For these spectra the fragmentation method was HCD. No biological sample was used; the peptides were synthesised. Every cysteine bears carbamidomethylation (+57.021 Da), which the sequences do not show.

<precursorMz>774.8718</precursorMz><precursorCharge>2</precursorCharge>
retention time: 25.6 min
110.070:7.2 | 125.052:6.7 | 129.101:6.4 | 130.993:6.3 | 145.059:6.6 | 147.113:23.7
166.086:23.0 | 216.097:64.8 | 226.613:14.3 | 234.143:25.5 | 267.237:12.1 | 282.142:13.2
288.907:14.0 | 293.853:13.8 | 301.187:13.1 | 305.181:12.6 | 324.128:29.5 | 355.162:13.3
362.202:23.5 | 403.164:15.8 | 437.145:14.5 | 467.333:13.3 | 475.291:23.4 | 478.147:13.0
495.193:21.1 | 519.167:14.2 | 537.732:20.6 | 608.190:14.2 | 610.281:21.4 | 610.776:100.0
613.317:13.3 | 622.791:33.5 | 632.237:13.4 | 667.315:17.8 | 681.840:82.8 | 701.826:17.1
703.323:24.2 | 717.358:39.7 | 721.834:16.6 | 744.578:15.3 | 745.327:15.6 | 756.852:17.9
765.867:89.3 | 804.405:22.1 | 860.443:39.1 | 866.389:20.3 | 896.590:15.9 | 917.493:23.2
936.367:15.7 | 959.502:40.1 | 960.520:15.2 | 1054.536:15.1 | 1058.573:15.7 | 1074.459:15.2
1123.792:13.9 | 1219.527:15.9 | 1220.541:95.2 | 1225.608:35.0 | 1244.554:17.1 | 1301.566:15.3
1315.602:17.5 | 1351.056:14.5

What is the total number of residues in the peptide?
15 residues long.

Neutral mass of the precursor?
1547.729 Da, where the mass equals 2 times (m/z − 1.00728).

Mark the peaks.
y1+ 147.11; y2+ 234.14; y3+ 305.18; y4+ 362.20; y5+ 475.29; y8+ 804.41; y9+ 917.49; y10+ 1054.54; y12+ 1225.61; y12++ 613.32; y13++ 681.84; y14++ 717.36; b3+ 324.13; b5+ 495.19; b7+ 745.33; b10+ 1074.46; b10++ 537.73; b12+ 1244.55; b12++ 622.79; b13+ 1315.60; b14++ 701.83; y1-H2O+ 129.10; p-H2O++ 765.87; int. GAS 216.10; Imm-H 110.07

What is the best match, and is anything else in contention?
DAHGNHLAEELGASK (99%)

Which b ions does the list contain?
b3, b5, b7, b10, b12, b13 and b14.

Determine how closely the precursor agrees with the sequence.
Taking 774.8737 as the calculated m/z, the error equals -2.4 ppm.